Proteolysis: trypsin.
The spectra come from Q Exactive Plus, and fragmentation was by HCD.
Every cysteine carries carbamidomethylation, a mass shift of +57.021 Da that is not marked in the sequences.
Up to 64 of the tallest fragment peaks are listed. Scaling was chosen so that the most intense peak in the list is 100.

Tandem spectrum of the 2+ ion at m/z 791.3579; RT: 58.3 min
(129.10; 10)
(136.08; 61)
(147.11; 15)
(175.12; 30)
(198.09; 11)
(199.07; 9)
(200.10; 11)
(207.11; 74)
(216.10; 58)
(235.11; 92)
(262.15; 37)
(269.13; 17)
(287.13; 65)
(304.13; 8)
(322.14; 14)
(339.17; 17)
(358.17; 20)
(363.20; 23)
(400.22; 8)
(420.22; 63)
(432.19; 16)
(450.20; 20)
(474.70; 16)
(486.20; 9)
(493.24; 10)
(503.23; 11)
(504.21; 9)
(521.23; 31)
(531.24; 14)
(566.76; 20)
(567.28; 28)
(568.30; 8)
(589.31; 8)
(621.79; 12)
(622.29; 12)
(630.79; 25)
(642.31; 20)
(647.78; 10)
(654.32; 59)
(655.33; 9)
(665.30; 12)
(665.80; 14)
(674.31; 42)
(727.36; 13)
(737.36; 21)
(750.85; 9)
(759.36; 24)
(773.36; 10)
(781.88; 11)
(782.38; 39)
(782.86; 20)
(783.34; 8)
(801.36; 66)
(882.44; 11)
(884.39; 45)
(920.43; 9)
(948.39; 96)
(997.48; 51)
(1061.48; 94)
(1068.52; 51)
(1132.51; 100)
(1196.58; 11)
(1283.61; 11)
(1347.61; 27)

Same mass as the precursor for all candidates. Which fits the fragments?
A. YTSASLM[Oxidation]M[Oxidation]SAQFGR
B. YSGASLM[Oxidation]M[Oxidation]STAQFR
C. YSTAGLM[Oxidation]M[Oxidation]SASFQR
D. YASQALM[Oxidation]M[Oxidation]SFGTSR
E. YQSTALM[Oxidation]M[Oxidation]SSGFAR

YASQALM[Oxidation]M[Oxidation]SFGTSR (D). A count of matched b and y ions gives 1 for A, 1 for B, 1 for C, 20 for D and 1 for E.

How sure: very high, 99%
Annotation: {"136.08": "imm(Y)", "175.12": "y1", "198.09": "int SQ-H2O", "200.10": "int QA", "207.11": "a2", "216.10": "int SQ", "235.11": "b2", "262.15": "y2", "269.13": "int ASQ-H2O", "287.13": "int ASQ", "304.13": "b3-H2O", "322.14": "b3", "358.17": "int ASQA", "363.20": "y3", "400.22": "int SQAL", "420.22": "y4", "432.19": "b4-H2O", "450.20": "b4", "474.70": "y8++", "493.24": "a5", "503.23": "b5-H2O", "504.21": "b5-NH3", "521.23": "b5", "531.24": "y9++", "566.76": "y10++", "567.28": "y5", "621.79": "y11-H2O++", "622.29": "y11-H2O++ isotope", "630.79": "y11++", "642.31": "y12-CH4SO++", "654.32": "y6", "665.30": "y12-H2O++", "665.80": "y12-H2O++ isotope", "674.31": "y12++", "737.36": "y7-CH4SO", "759.36": "prec-CH4SO++", "783.34": "y7-H2O", "801.36": "y7", "884.39": "y8-CH4SO", "948.39": "y8", "997.48": "y9-CH4SO", "1061.48": "y9", "1068.52": "y10-CH4SO", "1132.51": "y10", "1196.58": "y11-CH4SO", "1283.61": "y12-CH4SO", "1347.61": "y12"}